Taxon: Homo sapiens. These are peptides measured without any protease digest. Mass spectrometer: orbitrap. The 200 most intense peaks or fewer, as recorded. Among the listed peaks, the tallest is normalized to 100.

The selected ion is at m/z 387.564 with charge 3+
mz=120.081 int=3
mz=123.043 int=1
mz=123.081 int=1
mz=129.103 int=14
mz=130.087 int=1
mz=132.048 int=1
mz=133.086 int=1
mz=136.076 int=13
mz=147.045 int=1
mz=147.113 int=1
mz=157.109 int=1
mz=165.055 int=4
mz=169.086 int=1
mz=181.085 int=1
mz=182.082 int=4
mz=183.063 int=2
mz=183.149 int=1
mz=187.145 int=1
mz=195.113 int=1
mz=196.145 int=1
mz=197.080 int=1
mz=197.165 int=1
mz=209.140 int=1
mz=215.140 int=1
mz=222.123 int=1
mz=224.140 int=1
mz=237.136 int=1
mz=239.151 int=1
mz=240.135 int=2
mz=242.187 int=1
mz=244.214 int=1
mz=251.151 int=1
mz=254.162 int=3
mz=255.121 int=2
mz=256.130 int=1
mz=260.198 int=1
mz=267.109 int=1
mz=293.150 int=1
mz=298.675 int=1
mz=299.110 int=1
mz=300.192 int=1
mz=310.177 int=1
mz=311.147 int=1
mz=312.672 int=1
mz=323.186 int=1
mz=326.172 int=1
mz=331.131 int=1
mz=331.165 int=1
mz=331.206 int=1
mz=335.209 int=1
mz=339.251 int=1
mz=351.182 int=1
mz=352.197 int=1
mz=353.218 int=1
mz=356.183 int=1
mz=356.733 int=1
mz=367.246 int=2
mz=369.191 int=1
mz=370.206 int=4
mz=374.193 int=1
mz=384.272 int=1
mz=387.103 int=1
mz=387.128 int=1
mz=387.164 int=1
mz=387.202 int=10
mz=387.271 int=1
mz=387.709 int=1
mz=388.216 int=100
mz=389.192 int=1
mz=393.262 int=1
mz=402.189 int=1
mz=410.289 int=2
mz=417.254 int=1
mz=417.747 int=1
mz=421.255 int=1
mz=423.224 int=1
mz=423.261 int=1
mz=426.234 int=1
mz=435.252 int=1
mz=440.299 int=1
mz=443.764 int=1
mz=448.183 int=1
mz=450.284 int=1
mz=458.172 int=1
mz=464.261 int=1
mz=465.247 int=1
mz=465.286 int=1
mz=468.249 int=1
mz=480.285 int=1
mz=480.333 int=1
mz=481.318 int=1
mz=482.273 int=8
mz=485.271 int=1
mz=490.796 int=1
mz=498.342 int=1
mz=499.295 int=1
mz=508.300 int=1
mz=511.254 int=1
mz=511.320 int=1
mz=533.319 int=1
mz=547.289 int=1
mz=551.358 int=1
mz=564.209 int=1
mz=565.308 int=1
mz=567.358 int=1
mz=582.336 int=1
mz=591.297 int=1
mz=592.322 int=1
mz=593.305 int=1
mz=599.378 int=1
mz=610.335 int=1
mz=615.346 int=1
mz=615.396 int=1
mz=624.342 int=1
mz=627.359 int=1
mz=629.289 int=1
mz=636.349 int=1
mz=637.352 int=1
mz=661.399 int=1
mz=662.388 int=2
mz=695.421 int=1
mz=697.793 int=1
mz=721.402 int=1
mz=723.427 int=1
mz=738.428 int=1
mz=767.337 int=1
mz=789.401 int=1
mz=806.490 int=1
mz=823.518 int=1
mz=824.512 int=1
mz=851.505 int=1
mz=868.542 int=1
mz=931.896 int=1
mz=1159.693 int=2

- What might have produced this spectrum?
  RPLDQKLKY
How sure: high

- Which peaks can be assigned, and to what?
  136.076: Imm-Y
482.273: b4
182.082: y1
254.162: b2
367.246: b3
662.388: y5-NH3
310.177: y2
610.335: b5
465.247: b4-NH3
738.428: b6
237.136: b2-NH3
823.518: a7
423.261: y3
339.251: a3
551.358: y4
326.172: internal PLD
582.336: a5
417.747: b7-NH3 2+
721.402: b6-NH3
593.305: b5-NH3
293.150: y2-NH3
464.261: b4-H2O
417.254: b7-H2O 2+
485.271: internal LDQK
851.505: b7
592.322: b5-H2O
498.342: internal QKLK